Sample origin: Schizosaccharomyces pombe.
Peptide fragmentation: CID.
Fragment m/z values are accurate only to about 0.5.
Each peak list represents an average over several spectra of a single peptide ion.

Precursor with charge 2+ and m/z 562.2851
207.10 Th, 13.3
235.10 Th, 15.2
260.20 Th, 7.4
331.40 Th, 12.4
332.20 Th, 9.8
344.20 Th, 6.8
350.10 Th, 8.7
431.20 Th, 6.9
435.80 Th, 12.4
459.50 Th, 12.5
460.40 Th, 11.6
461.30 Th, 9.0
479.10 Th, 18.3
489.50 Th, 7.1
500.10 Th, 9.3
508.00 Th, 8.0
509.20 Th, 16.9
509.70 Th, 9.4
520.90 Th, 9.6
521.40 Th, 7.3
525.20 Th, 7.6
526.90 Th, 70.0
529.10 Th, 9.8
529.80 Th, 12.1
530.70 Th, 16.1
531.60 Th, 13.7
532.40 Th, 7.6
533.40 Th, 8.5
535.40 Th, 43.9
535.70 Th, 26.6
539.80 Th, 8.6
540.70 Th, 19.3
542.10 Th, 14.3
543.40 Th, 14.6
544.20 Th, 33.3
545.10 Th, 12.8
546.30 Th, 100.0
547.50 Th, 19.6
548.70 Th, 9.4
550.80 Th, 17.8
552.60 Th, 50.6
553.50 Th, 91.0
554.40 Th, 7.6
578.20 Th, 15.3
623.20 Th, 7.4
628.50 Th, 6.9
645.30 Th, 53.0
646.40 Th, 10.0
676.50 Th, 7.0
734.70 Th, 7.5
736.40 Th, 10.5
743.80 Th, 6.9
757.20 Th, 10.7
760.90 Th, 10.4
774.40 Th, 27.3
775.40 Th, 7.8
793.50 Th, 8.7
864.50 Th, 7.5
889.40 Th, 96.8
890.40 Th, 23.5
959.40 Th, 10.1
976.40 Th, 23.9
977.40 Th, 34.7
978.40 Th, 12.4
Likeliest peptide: FSDEVSQALK (confidence 0.99)
Modified residues: none; Theoretical neutral mass: 1122.5557 Da; Residues whose order the peaks leave open: S6-A8
Peak labels:
- 207.10: a2
- 235.10: b2
- 260.20: y2
- 350.10: b3
- 479.10: b4
- 546.30: y5
- 553.50: precursor-H2O^2+
- 578.20: b5
- 645.30: y6
- 646.40: y6 iso1
- 774.40: y7
- 864.50: b8
- 889.40: y8
- 890.40: y8 iso1
- 959.40: b9-H2O or y9-NH3
- 976.40: y9
- 977.40: b9
- 978.40: b9 iso1